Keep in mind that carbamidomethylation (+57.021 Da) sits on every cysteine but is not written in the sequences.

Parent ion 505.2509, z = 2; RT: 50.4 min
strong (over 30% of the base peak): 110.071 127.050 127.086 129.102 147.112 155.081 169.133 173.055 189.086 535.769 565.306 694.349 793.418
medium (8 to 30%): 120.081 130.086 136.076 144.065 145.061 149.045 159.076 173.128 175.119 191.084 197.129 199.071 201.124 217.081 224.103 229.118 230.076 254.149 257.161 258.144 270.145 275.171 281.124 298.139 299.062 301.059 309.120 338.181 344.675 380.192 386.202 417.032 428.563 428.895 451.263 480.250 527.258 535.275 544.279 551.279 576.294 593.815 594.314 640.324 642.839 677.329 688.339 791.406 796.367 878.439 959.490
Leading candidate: DTVENIYR 0.99
Precursor error: -0.4 ppm
Cleavages seen: 6 of 7
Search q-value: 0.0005
Observed mass: 1008.487 Da
Residues whose order the peaks leave open: D1-T2
Annotation: 175.119 = y1+ | 338.181 = y2+ | 451.263 = y3+ | 565.306 = y4+ | 694.349 = y5+ | 793.418 = y6+ | 217.081 = b2+ | 677.329 = y5-NH3+ | 199.071 = b2-H2O+ | 298.139 = b3-H2O+ | 189.086 = a2+ | 136.076 = imm. Y
Apparently also in the isolation window: GDGPVQGTIHFEQK, 3+, precursor 504.92. Ions: 147.112 = y1+ | 173.055 = b2+ | 230.076 = b3+ | 275.171 = y2+ | 551.279 = y4+ | 688.339 = y5+ | 959.490 = y8+

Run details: Material from Cricetulus griseus was analysed. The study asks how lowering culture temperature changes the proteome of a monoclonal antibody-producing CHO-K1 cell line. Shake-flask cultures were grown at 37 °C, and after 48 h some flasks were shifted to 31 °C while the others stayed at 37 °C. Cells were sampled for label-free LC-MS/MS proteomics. Sample conditions: strain: CHO-K1 (monoclonal antibody producing); material: cells; medium: SFM-II; treatment: temperature shift to 31 °C. Enzyme used for proteolysis: trypsin. Acquired on Orbitrap Eclipse with HCD.